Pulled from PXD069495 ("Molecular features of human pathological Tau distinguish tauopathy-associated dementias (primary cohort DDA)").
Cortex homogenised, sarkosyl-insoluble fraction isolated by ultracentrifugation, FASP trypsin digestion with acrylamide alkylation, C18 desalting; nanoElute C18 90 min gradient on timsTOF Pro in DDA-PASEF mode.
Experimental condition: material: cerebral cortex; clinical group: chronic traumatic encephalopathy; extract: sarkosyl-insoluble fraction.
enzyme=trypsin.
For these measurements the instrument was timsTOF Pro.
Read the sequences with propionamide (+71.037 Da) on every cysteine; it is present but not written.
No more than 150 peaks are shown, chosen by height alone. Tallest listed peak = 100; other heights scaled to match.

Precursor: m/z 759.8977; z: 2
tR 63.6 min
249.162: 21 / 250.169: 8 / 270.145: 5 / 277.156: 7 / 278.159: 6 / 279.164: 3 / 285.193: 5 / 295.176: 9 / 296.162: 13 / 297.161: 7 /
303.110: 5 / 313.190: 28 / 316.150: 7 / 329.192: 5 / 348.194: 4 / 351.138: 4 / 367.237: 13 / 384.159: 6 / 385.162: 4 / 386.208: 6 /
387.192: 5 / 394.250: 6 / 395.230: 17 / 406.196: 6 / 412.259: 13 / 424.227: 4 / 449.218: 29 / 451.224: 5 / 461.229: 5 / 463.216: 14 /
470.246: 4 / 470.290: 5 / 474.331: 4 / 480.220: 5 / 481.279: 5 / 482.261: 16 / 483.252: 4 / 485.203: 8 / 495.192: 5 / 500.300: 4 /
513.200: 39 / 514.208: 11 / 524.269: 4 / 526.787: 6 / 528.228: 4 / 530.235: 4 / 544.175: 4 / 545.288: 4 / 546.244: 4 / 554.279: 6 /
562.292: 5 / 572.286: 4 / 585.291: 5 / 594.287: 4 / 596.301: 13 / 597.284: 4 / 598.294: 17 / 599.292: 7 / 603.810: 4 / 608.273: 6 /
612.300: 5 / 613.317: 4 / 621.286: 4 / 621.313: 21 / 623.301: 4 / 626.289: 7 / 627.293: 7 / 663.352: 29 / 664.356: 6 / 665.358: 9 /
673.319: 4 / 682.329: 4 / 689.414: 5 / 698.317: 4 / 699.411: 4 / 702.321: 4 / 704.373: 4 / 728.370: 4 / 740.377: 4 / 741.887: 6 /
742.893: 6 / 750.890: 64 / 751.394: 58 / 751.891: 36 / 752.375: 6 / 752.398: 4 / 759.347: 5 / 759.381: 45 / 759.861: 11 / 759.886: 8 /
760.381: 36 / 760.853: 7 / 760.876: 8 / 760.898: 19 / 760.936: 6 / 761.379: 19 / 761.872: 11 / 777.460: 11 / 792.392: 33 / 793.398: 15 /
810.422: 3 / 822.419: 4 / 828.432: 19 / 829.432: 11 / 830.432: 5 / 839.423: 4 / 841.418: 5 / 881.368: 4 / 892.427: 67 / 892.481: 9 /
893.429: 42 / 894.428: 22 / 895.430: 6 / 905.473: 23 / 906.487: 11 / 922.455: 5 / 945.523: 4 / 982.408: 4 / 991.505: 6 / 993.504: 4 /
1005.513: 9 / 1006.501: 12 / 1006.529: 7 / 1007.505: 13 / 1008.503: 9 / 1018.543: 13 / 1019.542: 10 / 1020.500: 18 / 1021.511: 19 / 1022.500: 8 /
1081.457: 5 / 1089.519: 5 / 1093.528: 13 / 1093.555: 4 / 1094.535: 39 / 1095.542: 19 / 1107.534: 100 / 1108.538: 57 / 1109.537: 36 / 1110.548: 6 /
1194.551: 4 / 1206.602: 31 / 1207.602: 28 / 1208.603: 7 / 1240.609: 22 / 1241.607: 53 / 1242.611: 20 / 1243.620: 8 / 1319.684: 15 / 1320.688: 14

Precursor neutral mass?
Multiplying (m/z − 1.00728) by 2 gives a neutral mass of 1517.781 Da.

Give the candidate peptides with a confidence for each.
1) QALVSDLETICGAK (firm, 99%)

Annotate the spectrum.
[(285.193, "a3"), (295.176, "b3-H2O"), (296.162, "b3-NH3"), (303.110, "internal CGA"), (313.190, "b3"), (316.150, "internal SDL"), (394.250, "b4-H2O"), (395.230, "b4-NH3"), (412.259, "b4"), (449.218, "y4"), (481.279, "b5-H2O"), (482.261, "b5-NH3"), (554.279, "y10 2+"), (562.292, "y5"), (596.301, "b6-H2O"), (597.284, "b6-NH3"), (603.810, "y11 2+"), (663.352, "y6"), (664.356, "y6 iso1"), (750.890, "precursor-H2O 2+"), (751.394, "precursor-H2O 2+ iso1"), (751.891, "precursor-H2O 2+ iso2"), (752.398, "precursor-H2O 2+ iso3"), (792.392, "y7"), (793.398, "y7 iso1"), (839.423, "b8-NH3"), (905.473, "y8"), (1020.500, "y9"), (1021.511, "y9 iso1"), (1089.519, "y10-H2O"), (1107.534, "y10"), (1108.538, "y10 iso1"), (1109.537, "y10 iso2"), (1110.548, "y10 iso3"), (1206.602, "y11"), (1207.602, "y11 iso1"), (1208.603, "y11 iso2"), (1319.684, "y12"), (1320.688, "y12 iso1")]

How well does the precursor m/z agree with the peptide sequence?
With a calculated m/z of 759.8952, the error comes to +3.2 ppm.